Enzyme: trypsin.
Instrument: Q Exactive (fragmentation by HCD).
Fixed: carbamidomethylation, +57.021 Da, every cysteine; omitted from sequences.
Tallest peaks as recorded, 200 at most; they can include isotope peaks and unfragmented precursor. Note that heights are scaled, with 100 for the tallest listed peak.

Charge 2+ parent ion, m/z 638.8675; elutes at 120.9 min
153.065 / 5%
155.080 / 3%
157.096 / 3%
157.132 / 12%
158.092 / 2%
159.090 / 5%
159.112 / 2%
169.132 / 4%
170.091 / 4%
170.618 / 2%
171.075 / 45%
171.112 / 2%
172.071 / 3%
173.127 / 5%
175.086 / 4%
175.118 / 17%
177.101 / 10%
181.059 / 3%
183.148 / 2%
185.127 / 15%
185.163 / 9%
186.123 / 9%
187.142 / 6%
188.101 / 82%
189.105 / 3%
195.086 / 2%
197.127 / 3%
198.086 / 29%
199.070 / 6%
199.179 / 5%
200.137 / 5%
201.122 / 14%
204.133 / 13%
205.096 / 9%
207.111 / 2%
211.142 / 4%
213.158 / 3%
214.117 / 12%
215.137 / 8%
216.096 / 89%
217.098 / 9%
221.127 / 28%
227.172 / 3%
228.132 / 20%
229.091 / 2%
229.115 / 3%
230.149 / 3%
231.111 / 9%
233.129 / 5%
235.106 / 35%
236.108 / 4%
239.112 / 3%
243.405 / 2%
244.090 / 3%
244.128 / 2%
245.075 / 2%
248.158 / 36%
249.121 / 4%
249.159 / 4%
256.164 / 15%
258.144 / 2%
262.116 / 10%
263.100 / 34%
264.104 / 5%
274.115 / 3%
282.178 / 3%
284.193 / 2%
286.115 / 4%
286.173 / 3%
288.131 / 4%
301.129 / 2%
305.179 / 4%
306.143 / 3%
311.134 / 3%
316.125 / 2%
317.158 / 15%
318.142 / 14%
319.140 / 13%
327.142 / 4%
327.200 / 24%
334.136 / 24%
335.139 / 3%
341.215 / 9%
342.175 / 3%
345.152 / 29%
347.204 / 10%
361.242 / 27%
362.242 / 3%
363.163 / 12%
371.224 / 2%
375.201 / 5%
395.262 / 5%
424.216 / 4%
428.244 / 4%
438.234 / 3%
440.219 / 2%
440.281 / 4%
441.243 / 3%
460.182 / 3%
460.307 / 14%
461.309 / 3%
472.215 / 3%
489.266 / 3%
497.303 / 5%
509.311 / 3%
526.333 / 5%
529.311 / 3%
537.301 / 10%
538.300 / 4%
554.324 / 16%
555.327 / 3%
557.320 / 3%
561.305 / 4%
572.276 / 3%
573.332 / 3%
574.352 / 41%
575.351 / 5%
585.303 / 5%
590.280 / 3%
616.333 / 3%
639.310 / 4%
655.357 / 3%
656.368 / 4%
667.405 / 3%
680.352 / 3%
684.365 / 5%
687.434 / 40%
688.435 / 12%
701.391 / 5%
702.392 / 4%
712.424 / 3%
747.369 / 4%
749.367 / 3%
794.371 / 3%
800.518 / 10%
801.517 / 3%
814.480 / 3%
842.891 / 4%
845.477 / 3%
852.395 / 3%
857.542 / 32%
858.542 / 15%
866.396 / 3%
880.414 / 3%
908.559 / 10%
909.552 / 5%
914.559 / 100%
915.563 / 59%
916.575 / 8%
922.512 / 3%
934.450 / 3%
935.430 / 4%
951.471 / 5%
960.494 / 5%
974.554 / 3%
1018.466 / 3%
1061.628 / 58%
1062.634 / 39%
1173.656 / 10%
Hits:
- NTFGGLINVITK [0.99]
Formula: C58H97N15O17; Calculated mass: 1275.7187 Da; Error: +1.4 ppm; Explained intensity: 62%; Neutral mass: 1275.720 Da; Residues the ladder does not order: N1-T2, T11-K12
Interpreted peaks: 171.112 -> int GL, 177.101 -> int FG-CO, 185.163 -> int VI-CO, 186.123 -> int NV-CO, 187.142 -> int IT-CO, 188.101 -> a2, 189.105 -> a2 13C, 197.127 -> int IT-H2O, 198.086 -> b2-H2O, 199.070 -> b2-NH3, 199.179 -> int LI-CO, 200.137 -> int IN-CO, 205.096 -> int FG, 213.158 -> int VI, 214.117 -> int NV, 215.137 -> int IT, 216.096 -> b2, 217.098 -> b2 13C, 221.127 -> int TF-CO, 227.172 -> int LI, 228.132 -> int IN, 230.149 -> y2-H2O, 231.111 -> int TF-H2O, 248.158 -> y2, 249.121 -> int TF, 249.159 -> y2 13C, 262.116 -> int FGG, 284.193 -> int GLI, 288.131 -> int TFG-H2O, 306.143 -> int TFG, 327.200 -> int INV, 341.215 -> int LIN, 345.152 -> b3-H2O, 361.242 -> y3, 362.242 -> y3 13C, 363.163 -> b3, 375.201 -> int FGGL, 428.244 -> int NVIT, 440.281 -> int LINV, 460.182 -> b5-NH3, 460.307 -> y4, 461.309 -> y4 13C, 557.320 -> y5-NH3, 572.276 -> b6-H2O, 573.332 -> y11-NH3++, 574.352 -> y5, 575.351 -> y5 13C, 687.434 -> y6, 688.435 -> y6 13C, 800.518 -> y7, 801.517 -> y7 13C, 857.542 -> y8, 858.542 -> y8 13C, 914.559 -> y9, 915.563 -> y9 13C, 1061.628 -> y10, 1062.634 -> y10 13C